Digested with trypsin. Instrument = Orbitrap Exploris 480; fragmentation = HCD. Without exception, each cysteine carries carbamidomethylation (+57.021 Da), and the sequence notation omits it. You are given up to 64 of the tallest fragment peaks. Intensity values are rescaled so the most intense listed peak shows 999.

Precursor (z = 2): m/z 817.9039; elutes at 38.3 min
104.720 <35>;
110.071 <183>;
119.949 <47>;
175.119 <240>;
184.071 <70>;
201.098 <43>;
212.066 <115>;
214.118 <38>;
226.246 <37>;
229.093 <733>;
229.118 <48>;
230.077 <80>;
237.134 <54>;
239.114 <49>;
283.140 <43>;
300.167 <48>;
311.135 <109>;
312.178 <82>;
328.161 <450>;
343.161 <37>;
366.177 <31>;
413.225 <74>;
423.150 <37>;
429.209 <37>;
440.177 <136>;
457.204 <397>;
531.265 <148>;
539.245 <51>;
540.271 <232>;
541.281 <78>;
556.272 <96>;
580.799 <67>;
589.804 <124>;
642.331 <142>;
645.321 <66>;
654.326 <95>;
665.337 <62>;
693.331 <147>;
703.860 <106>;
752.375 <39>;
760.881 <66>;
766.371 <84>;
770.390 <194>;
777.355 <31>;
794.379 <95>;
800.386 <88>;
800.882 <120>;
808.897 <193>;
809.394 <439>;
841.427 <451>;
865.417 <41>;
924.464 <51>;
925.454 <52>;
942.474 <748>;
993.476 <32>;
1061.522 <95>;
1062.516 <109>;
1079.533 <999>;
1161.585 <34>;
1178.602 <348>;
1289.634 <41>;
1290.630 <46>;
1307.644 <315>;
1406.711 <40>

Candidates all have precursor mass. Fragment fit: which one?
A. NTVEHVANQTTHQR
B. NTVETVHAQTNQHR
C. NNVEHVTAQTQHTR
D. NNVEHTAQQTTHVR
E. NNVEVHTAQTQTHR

E, namely NNVEVHTAQTQTHR.

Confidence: 0.99
Ions assigned:
  175.119 y1
  312.178 y2
  413.225 y3
  541.281 y4
  642.331 y5
  770.390 y6
  841.427 y7
  942.474 y8
  1079.533 y9
  540.271 y9^2
  1178.602 y10
  589.804 y10^2
  1307.644 y11
  654.326 y11^2
  1406.711 y12
  703.860 y12^2
  760.881 y13^2
  229.093 b2
  328.161 b3
  457.204 b4
  556.272 b5
  693.331 b6
  794.379 b7
  865.417 b8
  993.476 b9
  752.375 y6-18
  924.464 y8-18
  925.454 y8-17
  1061.522 y9-18
  1062.516 y9-17
  531.265 y9-18^2
  1161.585 y10-17
  580.799 y10-18^2
  1289.634 y11-18
  645.321 y11-18^2
  212.066 b2-17
  311.135 b3-17
  440.177 b4-17
  539.245 b5-17
  777.355 b7-17
  201.098 a2
  300.167 a3
  429.209 a4
  665.337 a6
  808.897 p-18^2
  809.394 p-17^2
  214.118 NV internal
  229.118 VE internal
  237.134 VH internal
  239.114 HT internal
  343.161 NVE internal
  366.177 EVH internal
  110.071 imm(H)
  1290.630 y11-18 13C